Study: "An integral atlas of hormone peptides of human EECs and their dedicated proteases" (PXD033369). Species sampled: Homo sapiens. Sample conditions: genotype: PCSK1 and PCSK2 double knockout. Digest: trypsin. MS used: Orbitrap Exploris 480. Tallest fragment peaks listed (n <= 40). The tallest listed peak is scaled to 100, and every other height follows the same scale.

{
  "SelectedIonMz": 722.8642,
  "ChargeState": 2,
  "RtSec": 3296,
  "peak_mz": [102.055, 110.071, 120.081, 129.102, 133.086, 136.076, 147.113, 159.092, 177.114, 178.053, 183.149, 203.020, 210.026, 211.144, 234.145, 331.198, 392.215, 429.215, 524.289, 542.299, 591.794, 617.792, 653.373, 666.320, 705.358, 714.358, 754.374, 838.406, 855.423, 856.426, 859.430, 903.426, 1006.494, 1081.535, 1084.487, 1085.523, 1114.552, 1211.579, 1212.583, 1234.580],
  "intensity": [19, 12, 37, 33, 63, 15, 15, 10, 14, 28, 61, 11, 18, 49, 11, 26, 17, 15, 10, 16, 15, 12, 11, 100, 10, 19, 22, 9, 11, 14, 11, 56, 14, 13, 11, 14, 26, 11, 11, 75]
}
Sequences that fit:
1. LPPSFPGNKDELM | 0.80
Peak assignments: y12^2 (666.320); y11 (1234.580); a2 (183.149); y8 (903.426); b2 (211.144); F immonium (120.081); E immonium (102.055); b5 (542.299); internal-PPSF (429.215); b11^2 (591.794); y11^2 (617.792); b5-H2O (524.289)